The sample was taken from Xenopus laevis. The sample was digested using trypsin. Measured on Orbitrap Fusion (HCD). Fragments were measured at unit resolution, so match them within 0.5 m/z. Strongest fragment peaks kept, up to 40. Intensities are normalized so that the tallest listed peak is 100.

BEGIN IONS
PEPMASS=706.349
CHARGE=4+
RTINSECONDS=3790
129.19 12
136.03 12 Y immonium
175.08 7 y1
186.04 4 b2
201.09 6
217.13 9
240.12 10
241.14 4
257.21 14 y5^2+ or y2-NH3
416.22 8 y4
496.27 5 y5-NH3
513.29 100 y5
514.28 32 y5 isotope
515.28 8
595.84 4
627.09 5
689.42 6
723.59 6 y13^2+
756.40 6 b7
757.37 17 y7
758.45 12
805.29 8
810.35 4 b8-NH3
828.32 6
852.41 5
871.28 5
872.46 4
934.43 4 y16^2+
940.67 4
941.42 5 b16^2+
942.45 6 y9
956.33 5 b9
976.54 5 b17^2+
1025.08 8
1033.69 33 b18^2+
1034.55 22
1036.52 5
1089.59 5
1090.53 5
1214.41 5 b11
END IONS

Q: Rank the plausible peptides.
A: GKQNQAEAEEEYVEKFANPFPAAVR
Match confidence: 99%
Not ruled out: -

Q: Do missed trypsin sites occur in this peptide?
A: Missed after K2 and K15; count 2.

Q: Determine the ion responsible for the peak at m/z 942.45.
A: The peak at m/z 942.45 is y9: the last 9 residues (ANPFPAAVR), charge 1+.

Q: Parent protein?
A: Propionyl-CoA carboxylase beta chain, mitochondrial (pccb.L, Q6P7H8), residues 477 to 501; it is shared, with other genes numbering 2.